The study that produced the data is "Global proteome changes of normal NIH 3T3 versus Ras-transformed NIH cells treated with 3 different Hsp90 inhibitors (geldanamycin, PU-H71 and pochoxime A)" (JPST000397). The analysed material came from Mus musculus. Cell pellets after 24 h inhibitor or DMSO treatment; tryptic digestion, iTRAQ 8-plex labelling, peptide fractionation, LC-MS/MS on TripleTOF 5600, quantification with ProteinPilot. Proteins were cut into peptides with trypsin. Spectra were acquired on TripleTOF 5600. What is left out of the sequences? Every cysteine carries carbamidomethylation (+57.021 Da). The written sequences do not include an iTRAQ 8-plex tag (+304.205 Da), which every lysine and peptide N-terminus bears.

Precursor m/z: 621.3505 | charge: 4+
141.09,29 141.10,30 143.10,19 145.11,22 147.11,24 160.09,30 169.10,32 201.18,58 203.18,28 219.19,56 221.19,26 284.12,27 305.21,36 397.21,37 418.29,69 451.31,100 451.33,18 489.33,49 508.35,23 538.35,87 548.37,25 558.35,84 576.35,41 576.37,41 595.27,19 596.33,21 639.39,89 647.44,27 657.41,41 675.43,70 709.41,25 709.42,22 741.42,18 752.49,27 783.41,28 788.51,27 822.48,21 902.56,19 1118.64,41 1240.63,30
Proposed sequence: LASVLNTDPALDSELTSK [99%]
PTMs: only the fixed ones; Error: -2.4 ppm; Intensity explained: 59%; Backbone bonds with an ion: 11 of 17; Measured neutral mass: 2481.373 Da; Order not shown by the fragments: T7-D8, P9-E14
Identified fragments:
141.10 internal PA-CO
169.10 internal PA
284.12 internal DPA
305.21 intact tag
418.29 b1
451.31 y1
489.33 b2
538.35 y2
548.37 a3
558.35 b3-H2O
576.37 b3
639.39 y3
657.41 b4-H2O
675.43 b4
752.49 y4
788.51 b5
902.56 b6
1118.64 b8